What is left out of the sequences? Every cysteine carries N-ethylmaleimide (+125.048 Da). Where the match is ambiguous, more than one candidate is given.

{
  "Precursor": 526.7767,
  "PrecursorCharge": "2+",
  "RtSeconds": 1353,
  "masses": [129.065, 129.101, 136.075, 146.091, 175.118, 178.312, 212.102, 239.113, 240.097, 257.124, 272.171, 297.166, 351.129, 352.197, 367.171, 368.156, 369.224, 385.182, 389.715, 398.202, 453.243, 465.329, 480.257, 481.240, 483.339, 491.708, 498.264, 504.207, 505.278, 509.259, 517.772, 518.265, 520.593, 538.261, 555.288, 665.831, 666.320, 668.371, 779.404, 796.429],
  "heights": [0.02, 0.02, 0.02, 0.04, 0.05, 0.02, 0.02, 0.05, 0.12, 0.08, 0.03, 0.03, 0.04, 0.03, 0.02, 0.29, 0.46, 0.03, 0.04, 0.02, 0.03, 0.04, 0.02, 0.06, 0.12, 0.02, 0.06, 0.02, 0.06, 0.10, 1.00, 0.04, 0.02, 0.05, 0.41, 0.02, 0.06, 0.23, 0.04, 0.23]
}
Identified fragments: y1 (175.118) | b2-H2O (239.113) | b2-NH3 (240.097) | b2 (257.124) | y2 (272.171) | y3-NH3 (352.197) | b3-H2O (367.171) | b3-NH3 (368.156) | y3 (369.224) | b3 (385.182) | y7-H2O++ (389.715) | b4-H2O (480.257) | b4-NH3 (481.240) | b4 (498.264) | parent-H2O++ (517.772) | parent-NH3++ (518.265) | b5-NH3 (538.261) | b5 (555.288) | b6-H2O (666.320) | y6 (668.371) | y7-NH3 (779.404) | y7 (796.429)
Sequence: QQQLGEPPR (0.99)
Modified residues: none | Error: -2.1 ppm | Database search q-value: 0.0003 | Order taken from the database: none

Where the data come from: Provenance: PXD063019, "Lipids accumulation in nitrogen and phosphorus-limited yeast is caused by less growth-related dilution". Species listed for the study: Yarrowia lipolytica and Rhodotorula toruloides. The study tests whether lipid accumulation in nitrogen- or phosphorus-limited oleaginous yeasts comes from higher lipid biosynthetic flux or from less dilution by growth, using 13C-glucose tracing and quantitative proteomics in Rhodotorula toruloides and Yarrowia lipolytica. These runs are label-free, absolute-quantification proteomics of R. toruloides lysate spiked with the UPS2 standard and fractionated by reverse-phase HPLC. Sample conditions: strain: IFO0880; material: cells; method: label-free data-dependent acquisition, Orbitrap Fusion Lumos. Protease used: trypsin. Fragmentation used: HCD.